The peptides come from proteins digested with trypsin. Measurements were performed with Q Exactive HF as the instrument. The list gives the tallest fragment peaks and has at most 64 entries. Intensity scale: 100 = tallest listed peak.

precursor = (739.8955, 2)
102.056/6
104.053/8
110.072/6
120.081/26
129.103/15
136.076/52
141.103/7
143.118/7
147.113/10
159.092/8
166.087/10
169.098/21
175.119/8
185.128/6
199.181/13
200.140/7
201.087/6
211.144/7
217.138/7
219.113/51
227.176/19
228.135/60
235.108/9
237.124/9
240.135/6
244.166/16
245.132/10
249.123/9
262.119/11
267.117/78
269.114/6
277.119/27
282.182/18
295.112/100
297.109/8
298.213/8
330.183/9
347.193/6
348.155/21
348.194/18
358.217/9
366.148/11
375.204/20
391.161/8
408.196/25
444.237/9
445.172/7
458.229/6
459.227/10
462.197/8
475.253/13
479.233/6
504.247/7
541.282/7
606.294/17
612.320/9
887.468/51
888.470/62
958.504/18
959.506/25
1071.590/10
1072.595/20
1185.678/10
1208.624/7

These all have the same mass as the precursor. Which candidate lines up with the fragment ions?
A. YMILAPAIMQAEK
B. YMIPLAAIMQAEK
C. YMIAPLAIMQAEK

The answer is A.

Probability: 99%
Fragment matches: 147.11 is y1 | 347.19 is y3 | 475.25 is y4 | 606.29 is y5 | 887.47 is y8 | 444.24 is y8(2+) | 958.50 is y9 | 1071.59 is y10 | 295.11 is b2 | 408.20 is b3 | 129.10 is y1-H2O | 458.23 is y4-NH3 | 267.12 is a2 | 240.14 is internal-APA | 282.18 is internal-LAP | 298.21 is internal-ILA | 358.22 is internal-MIL | 541.28 is internal-PAIMQ | 612.32 is internal-PAIMQA | 102.06 is immonium E | 104.05 is immonium M | 136.08 is immonium Y